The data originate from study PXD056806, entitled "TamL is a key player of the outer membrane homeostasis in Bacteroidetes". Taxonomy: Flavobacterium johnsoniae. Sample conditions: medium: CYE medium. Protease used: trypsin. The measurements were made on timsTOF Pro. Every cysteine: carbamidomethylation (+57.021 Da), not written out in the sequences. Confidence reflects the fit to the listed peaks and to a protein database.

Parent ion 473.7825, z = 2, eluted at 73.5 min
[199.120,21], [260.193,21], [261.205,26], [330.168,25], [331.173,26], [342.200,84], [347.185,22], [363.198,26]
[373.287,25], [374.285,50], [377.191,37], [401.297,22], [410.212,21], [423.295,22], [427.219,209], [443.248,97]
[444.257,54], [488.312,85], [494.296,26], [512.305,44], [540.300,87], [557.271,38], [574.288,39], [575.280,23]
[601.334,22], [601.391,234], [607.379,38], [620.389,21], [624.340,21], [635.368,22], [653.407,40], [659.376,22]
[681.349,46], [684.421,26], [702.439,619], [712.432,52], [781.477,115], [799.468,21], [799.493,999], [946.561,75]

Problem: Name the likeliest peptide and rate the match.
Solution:
1. FPTIDLLK	99%

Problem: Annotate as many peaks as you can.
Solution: y7 at 799.49, y6 at 702.44, y5 at 601.39, int. PTID at 427.22, y7-H2O at 781.48, int. TIDL at 443.25, int. PTIDL at 540.30, y4 at 488.31, int. IDL at 342.20, prec at 946.56, b5 at 574.29, y6-H2O at 684.42, int. TID at 330.17, y3 at 373.29, y2 at 260.19

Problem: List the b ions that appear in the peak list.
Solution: b5.

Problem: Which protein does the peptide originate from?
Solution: DNA segregation ATPase FtsK/SpoIIIE, S-DNA-T family (SAMN05444388_106152, A0A1M5Q2U8), residues 328 to 335 (other genes whose proteins hold it: 1).

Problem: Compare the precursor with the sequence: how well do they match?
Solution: The computed m/z is 473.7840; the error is therefore -3.2 ppm.